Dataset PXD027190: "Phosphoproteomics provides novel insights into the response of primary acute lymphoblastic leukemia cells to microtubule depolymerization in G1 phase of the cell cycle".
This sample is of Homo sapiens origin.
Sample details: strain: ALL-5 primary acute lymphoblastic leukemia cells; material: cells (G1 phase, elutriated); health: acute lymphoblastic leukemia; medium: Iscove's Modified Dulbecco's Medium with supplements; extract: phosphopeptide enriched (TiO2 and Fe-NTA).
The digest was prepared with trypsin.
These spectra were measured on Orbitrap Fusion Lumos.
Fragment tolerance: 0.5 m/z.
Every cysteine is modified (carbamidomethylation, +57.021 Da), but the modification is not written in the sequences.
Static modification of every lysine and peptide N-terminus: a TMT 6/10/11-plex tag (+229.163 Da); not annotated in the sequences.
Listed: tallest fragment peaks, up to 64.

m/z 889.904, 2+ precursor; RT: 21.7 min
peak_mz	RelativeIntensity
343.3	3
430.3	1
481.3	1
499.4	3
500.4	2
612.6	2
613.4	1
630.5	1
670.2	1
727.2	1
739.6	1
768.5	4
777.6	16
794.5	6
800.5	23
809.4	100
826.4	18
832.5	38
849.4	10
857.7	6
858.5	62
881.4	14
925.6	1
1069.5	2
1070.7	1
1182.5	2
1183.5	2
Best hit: ISS[Phospho]LGSQAM[Oxidation]QM[Oxidation]ER
Assignment confidence: low, 60%
Competing matches: ISSLGS[Phospho]QAM[Oxidation]QM[Oxidation]ER, very low, 25%; IS[Phospho]SLGSQAM[Oxidation]QM[Oxidation]ER, very low, 5%
Protein's organism: Homo sapiens; Precursor neutral mass: 1777.793 Da
Fragment ions under the best match:
343.3,b1
430.3,b2
499.4,b3-H3PO4
612.6,b4-H3PO4
826.4,a6
1183.5,b9-NH3